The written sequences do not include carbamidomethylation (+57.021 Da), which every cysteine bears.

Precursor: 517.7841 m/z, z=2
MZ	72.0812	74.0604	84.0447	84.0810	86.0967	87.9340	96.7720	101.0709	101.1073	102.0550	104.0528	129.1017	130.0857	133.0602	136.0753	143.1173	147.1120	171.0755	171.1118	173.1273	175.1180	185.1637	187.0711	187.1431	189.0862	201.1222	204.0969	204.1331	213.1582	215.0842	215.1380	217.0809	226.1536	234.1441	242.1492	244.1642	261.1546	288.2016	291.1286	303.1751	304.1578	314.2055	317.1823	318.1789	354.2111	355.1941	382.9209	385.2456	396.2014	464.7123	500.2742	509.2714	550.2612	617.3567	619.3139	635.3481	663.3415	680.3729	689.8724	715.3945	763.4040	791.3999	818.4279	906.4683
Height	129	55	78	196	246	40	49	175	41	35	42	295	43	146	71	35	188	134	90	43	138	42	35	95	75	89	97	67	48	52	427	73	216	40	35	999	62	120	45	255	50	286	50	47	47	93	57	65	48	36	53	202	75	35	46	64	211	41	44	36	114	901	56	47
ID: YRETIQPK
Certainty: very high
Modifications: none | Formula: C46H75N13O14 | Theoretical neutral mass: 1033.5556 Da | Bonds covered: 5 of 7 | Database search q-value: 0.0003 | Neutral mass: 1033.554 Da | Stretches of unproven order: Y1-R2, E3-T4
Matched peaks:
m/z 74.0604: immonium T
m/z 84.0447: immonium E-H2O
m/z 84.0810: immonium K-NH3
m/z 86.0967: immonium L/I
m/z 101.0709: immonium Q
m/z 101.1073: immonium K
m/z 102.0550: immonium E
m/z 129.1017: y1-H2O
m/z 130.0857: y1-NH3
m/z 136.0753: immonium Y
m/z 147.1120: y1
m/z 226.1536: y2-H2O
m/z 244.1642: y2
m/z 354.2111: y3-H2O
m/z 355.1941: y3-NH3
m/z 396.2014: b6^2+
m/z 509.2714: precursor-NH3^2+
m/z 550.2612: b4
m/z 635.3481: a5
m/z 663.3415: b5
m/z 715.3945: y6
m/z 763.4040: a6
m/z 791.3999: b6

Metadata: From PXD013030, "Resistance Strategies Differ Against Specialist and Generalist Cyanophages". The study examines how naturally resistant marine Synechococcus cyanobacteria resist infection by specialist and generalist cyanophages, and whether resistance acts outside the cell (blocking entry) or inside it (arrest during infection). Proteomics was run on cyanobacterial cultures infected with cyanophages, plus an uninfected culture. Digestion enzyme: trypsin. Setup: Q Exactive, HCD.